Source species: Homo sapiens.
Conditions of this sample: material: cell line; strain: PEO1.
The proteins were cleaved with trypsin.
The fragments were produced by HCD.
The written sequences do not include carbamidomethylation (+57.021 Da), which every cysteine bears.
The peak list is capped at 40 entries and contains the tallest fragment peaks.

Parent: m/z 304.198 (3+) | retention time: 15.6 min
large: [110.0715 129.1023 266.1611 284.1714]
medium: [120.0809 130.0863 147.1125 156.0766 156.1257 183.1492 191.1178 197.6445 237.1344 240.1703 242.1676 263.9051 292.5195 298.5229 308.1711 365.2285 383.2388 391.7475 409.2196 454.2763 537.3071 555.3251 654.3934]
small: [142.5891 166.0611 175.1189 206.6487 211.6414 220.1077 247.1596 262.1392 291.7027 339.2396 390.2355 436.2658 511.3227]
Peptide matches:
#1 KKVTAVHK, probability 0.99
Modifications: none
Formula: C41H75N13O10
Calculated mass: 909.5760 Da
Cleavages seen: 7 of 7
Protein match: Isocitrate dehydrogenase [NAD] subunit gamma, mitochondrial (IDH3G, P51553)
Protein positions: 214-221
Taxon: Homo sapiens
Neutral mass: 909.572 Da
Stretches of unproven order: none
Ion assignments: 147.1125 (y1 +K); 284.1714 (y2 +H); 142.5891 (y2 2+); 383.2388 (y3 +V); 454.2763 (y4 +A); 555.3251 (y5 +T); 654.3934 (y6 +V); 391.7475 (y7 2+ +K); 129.1023 (b2 2+ +KK); 130.0863 (y1-NH3); 266.1611 (y2-H2O); 365.2285 (y3-H2O); 436.2658 (y4-H2O); 240.1703 (b2-NH3); 339.2396 (b3-NH3); 511.3227 (b5-NH3); 298.5229 (precursor-NH3 3+); 237.1344 (VH internal); 308.1711 (AVH internal); 409.2196 (TAVH internal); 110.0715 (immonium H)